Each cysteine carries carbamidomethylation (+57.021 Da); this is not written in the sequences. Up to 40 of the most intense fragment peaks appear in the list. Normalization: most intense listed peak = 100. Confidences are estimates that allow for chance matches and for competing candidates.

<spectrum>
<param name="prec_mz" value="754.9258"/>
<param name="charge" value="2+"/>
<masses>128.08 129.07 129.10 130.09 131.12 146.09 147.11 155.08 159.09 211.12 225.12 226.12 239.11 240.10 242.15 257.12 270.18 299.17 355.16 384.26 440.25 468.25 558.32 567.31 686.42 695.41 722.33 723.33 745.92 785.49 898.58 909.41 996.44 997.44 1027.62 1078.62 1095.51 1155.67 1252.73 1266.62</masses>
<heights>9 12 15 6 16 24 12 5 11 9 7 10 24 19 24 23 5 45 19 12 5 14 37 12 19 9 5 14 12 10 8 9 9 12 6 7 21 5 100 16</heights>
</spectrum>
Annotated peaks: 147.11: y(1), 558.32: y(6), 686.42: y(7), 785.49: y(8), 898.58: y(9), 1027.62: y(10), 1155.67: y(12), 1252.73: y(13), 257.12: b(2), 129.10: y(1)-H2O, 130.09: y(1)-NH3, 239.11: b(2)-H2O, 240.10: b(2)-NH3, 745.92: precursor-H2O(2+), 129.07: int. GA, 155.08: int. PG, 226.12: int. QP, 355.16: int. PGAE, 468.25: int. PGAEL, 567.31: int. PGAELV
Candidates, best first: {"QQPGAELVKPGASVK": 0.99}
Molecular formula: C66H113N19O21
Theoretical neutral mass: 1507.8358 Da
Precursor neutral mass: 1507.837 Da
Residues the ladder does not order: G4-A5, P10-V14

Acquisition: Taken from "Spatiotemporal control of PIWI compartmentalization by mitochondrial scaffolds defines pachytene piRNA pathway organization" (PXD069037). Taxon: Mus musculus. Conditions of this sample: material: testis; genotype: wild type; time: adult; extract: immunoprecipitate. Protease for the digest: trypsin. Recorded on Q Exactive. Fragment m/z values are singly charged equivalents where a charge could be assigned, and as recorded otherwise.